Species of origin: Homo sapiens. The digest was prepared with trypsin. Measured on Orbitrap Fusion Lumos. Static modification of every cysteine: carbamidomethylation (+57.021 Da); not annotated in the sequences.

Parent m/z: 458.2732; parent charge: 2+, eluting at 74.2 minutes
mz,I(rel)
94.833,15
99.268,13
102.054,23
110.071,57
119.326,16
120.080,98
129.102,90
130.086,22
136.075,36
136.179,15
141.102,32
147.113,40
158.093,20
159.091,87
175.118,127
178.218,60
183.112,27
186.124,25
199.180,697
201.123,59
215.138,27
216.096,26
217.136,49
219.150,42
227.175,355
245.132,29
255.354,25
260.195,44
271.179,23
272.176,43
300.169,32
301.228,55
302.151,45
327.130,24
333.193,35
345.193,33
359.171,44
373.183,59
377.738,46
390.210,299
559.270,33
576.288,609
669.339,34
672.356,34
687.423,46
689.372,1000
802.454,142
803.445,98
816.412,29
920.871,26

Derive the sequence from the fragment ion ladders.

Precursor at m/z 458.2732 and 2+, hence neutral mass 914.532 Da.

Here is the y series, read from the C-terminus and starting from water plus a proton (19.018):
y1 175.118: +156.100 = R
y3 390.210: +215.092 = maybe N + T, or Q + S; order not shown
y4 576.288: +186.078 = W
y5 689.372: +113.084 = L/I
y6 802.454: +113.082 = L/I
Delta (MH+ - last y): 113.09 = L/I

Together the steps give LLLW(215.092 Da)R, with each open stretch written as its mass. Leu and Ile weigh the same, so both are written L.

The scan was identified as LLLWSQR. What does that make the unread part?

SQ accounts for the 215.092 gap (calc. 215.091).
The peptide's calculated mass is 914.534 Da.

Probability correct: 0.99
Labelled peaks: 158.09 = y1-NH3 | 159.09 = W immonium | 175.12 = y1 | 199.18 = a2 | 216.10 = int. SQ | 227.18 = b2 | 272.18 = int. LW-CO | 300.17 = int. LW | 345.19 = y5^2 | 373.18 = y3-NH3 | 390.21 = y3 | 576.29 = y4 | 689.37 = y5 | 802.45 = y6